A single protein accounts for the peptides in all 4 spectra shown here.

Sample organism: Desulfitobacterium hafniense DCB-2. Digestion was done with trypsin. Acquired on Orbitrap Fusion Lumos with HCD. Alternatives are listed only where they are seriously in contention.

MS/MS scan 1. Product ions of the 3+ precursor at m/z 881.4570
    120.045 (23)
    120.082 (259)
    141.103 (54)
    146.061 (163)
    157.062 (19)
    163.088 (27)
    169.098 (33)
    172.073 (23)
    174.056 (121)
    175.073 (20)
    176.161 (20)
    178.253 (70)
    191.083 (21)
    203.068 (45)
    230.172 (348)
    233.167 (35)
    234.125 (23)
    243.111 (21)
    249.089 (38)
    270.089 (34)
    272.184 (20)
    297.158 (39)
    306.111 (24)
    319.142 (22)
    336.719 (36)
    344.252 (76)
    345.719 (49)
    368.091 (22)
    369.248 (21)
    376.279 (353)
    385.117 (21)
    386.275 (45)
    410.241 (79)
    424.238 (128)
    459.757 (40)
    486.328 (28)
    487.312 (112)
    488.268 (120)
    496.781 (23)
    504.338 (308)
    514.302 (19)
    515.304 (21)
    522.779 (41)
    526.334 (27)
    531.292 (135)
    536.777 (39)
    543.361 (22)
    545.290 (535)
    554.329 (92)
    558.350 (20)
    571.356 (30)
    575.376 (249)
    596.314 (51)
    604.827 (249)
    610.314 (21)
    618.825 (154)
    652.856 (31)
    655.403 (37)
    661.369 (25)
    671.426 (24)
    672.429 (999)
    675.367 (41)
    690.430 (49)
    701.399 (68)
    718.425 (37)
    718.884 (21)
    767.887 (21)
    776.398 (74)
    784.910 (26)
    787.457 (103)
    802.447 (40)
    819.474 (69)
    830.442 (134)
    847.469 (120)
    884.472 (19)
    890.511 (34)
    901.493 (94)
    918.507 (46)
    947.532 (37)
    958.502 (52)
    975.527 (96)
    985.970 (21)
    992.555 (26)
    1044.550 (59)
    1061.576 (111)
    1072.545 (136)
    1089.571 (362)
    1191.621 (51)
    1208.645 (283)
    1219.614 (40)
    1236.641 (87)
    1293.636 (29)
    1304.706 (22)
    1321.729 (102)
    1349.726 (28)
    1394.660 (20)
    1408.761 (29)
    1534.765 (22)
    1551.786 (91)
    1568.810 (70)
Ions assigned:
mz,ion
376.279,y1
504.338,y2
575.376,y3
672.429,y4
336.719,y4²⁺
787.457,y5
901.493,y6
1293.636,y9
386.275,b1
571.356,b3
718.425,b4
847.469,b5
424.238,b5²⁺
918.507,b6
459.757,b6²⁺
975.527,b7
488.268,b7²⁺
1089.571,b8
545.290,b8²⁺
1236.641,b9
618.825,b9²⁺
1349.726,b10
675.367,b10²⁺
718.884,b11²⁺
1551.786,b12
776.398,b12²⁺
985.970,b15²⁺
486.328,y2-H2O
487.312,y2-NH3
558.350,y3-NH3
655.403,y4-NH3
884.472,y6-NH3
554.329,b3-NH3
701.399,b4-NH3
830.442,b5-NH3
958.502,b7-NH3
1072.545,b8-NH3
536.777,b8-NH3²⁺
1219.614,b9-NH3
610.314,b9-NH3²⁺
1534.765,b12-NH3
767.887,b12-NH3²⁺
543.361,a3
690.430,a4
819.474,a5
890.511,a6
947.532,a7
1061.576,a8
1208.645,a9
1321.729,a10
141.103,internal PA-CO
169.098,internal PA
172.073,internal GN
175.073,internal SD-CO
203.068,internal SD
243.111,internal AGN
297.158,internal PAQ
306.111,internal DW[+3.9949]
319.142,internal GNF
120.082,F immonium
230.172,cleaved tag
ID: [+229.1629]-RGQFEAGNFLSDW[+3.9949]NDPAQK[+229.1629]
Reliability: fairly high, 90%
Runners-up: none

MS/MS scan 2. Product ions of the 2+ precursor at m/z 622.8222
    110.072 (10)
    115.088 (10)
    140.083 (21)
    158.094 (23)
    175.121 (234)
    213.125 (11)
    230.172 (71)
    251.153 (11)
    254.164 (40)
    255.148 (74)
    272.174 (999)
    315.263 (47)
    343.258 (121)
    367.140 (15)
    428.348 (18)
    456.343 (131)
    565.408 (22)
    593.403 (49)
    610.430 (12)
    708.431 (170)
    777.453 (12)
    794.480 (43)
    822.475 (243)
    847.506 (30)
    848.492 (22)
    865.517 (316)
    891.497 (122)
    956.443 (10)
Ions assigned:
mz,ion
175.121,y1
272.174,y2
343.258,b1
456.343,b2
593.403,b3
708.431,b4
822.475,b5
158.094,y1-NH3
254.164,y2-H2O
255.148,y2-NH3
956.443,b6-NH3
315.263,a1
428.348,a2
565.408,a3
794.480,a5
251.153,internal LH
367.140,internal HDN
110.072,H immonium
230.172,cleaved tag
ID: [+229.1629]-LLHDNC[+47.9847]PR
Reliability: fairly high, 90%
Runners-up: none

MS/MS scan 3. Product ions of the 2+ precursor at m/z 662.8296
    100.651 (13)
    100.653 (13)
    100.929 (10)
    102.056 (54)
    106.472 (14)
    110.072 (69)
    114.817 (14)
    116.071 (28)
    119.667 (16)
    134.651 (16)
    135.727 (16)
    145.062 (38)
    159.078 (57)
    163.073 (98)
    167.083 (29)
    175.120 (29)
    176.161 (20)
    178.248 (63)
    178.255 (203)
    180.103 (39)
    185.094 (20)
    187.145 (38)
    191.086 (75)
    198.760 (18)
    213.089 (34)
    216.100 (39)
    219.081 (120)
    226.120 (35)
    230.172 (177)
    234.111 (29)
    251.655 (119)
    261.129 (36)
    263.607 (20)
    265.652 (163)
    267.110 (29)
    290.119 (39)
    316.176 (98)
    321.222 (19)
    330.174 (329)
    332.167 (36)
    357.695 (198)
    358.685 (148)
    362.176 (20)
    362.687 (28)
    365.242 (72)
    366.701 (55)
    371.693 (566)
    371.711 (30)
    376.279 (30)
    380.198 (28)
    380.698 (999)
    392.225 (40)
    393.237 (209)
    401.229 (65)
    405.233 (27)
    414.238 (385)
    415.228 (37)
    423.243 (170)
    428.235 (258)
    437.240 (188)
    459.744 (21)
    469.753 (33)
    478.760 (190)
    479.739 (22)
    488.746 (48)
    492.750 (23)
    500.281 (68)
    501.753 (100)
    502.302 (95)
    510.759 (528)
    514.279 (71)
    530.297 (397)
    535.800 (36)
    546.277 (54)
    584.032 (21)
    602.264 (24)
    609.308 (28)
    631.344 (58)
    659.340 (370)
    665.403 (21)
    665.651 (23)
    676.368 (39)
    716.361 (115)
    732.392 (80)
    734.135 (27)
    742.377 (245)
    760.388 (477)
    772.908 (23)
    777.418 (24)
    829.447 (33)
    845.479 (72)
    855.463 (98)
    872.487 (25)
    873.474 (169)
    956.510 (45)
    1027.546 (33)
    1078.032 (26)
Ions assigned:
mz,ion
163.073,y2
234.111,y3
393.237,b1
530.297,b2
659.340,b3
760.388,b4
873.474,b5
437.240,b5²⁺
510.759,b6²⁺
546.277,b7²⁺
145.062,y2-H2O
216.100,y3-H2O
742.377,b4-H2O
855.463,b5-H2O
428.235,b5-H2O²⁺
956.510,b6-CH4SO
501.753,b6-H2O²⁺
1027.546,b7-CH4SO
365.242,a1
502.302,a2
631.344,a3
732.392,a4
845.479,a5
290.119,internal M[+15.9949]AA
332.167,internal IM[+15.9949]A
362.176,internal TIM[+15.9949]
102.056,E immonium
110.072,H immonium
230.172,cleaved tag
ID: [+229.1629]-YHETIM[+15.9949]AASG
Reliability: high, 99%
Runners-up: none

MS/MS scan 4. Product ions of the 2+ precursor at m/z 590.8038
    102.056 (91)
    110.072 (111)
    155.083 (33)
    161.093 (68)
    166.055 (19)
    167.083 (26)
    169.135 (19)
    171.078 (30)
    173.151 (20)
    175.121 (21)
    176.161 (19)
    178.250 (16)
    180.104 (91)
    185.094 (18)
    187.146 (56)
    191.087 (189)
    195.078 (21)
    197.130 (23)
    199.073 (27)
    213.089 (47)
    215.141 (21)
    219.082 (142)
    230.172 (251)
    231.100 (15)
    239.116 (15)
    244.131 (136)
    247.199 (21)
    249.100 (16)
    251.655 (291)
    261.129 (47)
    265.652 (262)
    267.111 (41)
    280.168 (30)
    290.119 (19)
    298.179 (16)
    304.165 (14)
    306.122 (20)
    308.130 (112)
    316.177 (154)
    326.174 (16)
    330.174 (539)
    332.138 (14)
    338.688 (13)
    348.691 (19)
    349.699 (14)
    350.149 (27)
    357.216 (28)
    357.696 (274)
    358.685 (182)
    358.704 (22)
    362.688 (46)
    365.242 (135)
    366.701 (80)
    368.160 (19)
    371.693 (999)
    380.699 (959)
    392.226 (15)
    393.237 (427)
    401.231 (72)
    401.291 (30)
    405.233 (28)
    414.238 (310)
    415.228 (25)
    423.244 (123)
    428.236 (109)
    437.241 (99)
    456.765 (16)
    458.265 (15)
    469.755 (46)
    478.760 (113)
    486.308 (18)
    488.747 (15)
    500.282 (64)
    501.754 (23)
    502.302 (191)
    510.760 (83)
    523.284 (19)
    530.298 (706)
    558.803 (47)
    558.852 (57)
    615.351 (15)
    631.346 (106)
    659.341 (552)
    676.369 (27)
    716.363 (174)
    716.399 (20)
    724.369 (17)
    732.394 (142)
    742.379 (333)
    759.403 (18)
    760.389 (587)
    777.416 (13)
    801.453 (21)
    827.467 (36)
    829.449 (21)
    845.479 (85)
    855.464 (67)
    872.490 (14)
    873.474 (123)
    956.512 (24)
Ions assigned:
mz,ion
161.093,y2
308.130,y3
393.237,b1
530.298,b2
659.341,b3
760.389,b4
380.699,b4²⁺
873.474,b5
437.241,b5²⁺
510.760,b6²⁺
244.131,y3-CH4SO
290.119,y3-H2O
357.216,y4-CH4SO
458.265,y5-CH4SO
724.369,y7-CH4SO
742.379,b4-H2O
371.693,b4-H2O²⁺
855.464,b5-H2O
428.236,b5-H2O²⁺
956.512,b6-CH4SO
501.754,b6-H2O²⁺
365.242,a1
502.302,a2
631.346,a3
732.394,a4
845.479,a5
558.803,prec-CH4SO²⁺
187.146,internal TI-CO
191.087,internal M[+15.9949]A-CO
197.130,internal TI-H2O
213.089,internal ET-H2O
215.141,internal TI
219.082,internal M[+15.9949]A
231.100,internal ET
239.116,internal HE-CO
249.100,internal HE-H2O
261.129,internal IM[+15.9949]
267.111,internal HE
350.149,internal HET-H2O
368.160,internal HET
102.056,E immonium
110.072,H immonium
230.172,cleaved tag
ID: [+229.1629]-YHETIM[+15.9949]AA
Reliability: high, 98%
Runners-up: none

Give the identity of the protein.
Hydrogenase (NiFe) small subunit HydA (Dhaf_2743, B8FWF7).

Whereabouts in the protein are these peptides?
YHETIMAA (86-93), YHETIMAASG (86-95), LLHDNCPR (228-235), RGQFEAGNFLSDWNDPAQK (236-254).

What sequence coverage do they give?
Coverage: 37 of 362 residues, 10%.